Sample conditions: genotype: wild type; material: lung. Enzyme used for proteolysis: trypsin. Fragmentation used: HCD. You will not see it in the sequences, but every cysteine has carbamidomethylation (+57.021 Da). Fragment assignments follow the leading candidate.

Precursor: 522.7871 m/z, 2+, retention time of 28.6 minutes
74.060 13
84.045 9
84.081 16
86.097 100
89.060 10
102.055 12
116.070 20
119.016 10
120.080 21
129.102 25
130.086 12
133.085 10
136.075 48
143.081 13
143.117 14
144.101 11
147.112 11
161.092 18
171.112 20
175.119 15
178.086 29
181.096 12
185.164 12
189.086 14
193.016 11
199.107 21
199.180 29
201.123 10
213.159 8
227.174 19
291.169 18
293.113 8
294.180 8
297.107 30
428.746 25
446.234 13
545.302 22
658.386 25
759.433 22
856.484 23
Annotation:
ion	m/z
immonium T	74.060
immonium E-H2O	84.045
immonium L/I	86.097
immonium E	102.055
a2	161.092
y1	175.119
b2	189.086
y8^2	428.746
y4	446.234
y5	545.302
y6	658.386
y7	759.433
y8	856.484
Leading candidate: STPTLVEAAR
Confidence in the match: very high
Share of listed intensity explained: 41%
Bonds covered: 6 of 9
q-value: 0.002
Cleavage: one end was not made by the enzyme